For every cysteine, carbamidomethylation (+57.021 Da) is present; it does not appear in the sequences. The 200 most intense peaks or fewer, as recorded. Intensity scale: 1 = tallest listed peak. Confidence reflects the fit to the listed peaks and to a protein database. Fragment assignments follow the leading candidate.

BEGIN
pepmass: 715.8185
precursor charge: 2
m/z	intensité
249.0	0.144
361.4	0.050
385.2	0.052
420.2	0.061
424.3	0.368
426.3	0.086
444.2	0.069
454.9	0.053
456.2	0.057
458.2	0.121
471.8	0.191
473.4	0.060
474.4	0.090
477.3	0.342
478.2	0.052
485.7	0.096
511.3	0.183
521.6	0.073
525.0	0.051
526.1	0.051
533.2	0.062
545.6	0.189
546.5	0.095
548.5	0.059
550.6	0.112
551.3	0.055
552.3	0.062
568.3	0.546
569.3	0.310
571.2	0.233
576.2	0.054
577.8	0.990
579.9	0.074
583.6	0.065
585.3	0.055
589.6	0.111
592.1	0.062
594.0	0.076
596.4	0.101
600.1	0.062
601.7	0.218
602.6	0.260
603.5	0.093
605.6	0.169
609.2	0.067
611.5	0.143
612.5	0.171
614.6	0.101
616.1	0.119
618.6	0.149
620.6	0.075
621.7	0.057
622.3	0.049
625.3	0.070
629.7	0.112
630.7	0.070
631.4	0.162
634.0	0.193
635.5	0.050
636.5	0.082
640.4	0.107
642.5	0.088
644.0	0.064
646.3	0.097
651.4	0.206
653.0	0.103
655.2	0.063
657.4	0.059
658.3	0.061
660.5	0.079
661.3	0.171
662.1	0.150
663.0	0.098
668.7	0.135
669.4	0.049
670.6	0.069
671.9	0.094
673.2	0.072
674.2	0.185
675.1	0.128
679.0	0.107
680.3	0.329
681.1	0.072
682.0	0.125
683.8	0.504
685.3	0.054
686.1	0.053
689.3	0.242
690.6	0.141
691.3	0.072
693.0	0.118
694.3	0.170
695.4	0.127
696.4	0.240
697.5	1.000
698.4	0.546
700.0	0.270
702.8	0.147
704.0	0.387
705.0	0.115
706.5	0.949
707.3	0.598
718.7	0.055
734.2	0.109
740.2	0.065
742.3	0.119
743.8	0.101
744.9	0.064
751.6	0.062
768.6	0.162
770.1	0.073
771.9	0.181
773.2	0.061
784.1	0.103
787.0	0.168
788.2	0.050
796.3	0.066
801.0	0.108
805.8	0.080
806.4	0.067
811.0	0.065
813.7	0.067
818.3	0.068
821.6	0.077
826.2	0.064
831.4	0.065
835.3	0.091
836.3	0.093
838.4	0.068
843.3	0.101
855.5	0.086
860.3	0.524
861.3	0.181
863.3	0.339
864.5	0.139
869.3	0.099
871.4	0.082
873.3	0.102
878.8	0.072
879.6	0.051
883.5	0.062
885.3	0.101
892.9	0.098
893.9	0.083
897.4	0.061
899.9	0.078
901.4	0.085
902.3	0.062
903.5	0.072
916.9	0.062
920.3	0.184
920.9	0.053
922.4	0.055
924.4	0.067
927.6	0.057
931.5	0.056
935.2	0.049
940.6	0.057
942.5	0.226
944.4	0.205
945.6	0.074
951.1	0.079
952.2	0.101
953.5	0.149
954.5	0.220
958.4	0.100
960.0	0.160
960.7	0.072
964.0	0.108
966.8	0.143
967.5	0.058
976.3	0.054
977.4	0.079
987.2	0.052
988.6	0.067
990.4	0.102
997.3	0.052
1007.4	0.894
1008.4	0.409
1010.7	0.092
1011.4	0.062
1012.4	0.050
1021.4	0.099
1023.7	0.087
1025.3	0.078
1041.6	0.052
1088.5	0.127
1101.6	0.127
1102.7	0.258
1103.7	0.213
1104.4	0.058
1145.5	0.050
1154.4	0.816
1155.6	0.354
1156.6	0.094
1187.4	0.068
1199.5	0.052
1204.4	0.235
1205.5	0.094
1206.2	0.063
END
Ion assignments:
  249.0 a2
  424.3 y3 or b3
  511.3 y4
  568.3 y5
  571.2 b4
  577.8 y9 2+
  697.5 y6
  698.4 y6 isotope
  706.5 prec-H2O 2+
  734.2 b5
  860.3 y7
  861.3 y7 isotope
  863.3 b6
  864.5 b6 isotope
  920.3 b7
  1007.4 y8
  1008.4 y8 isotope
  1154.4 y9
  1155.6 y9 isotope
Peptide candidates:
1. YLM(ox)FYEGSNYK - 99%
PTMs: oxidation on M3 | Elemental formula: C67H91N13O20S | Monoisotopic mass: 1429.6224 Da | Matched intensity: 31% | Backbone bonds with an ion: 6 of 10 | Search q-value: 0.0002 | Organism: Ceratopteris richardii | Order taken from the database: Y1-L2, S8-K11

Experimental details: The sample was obtained from Ceratopteris richardii. The digesting enzyme was trypsin. Run on Orbitrap Fusion. The fragment scans are low resolution (about ±0.5 m/z).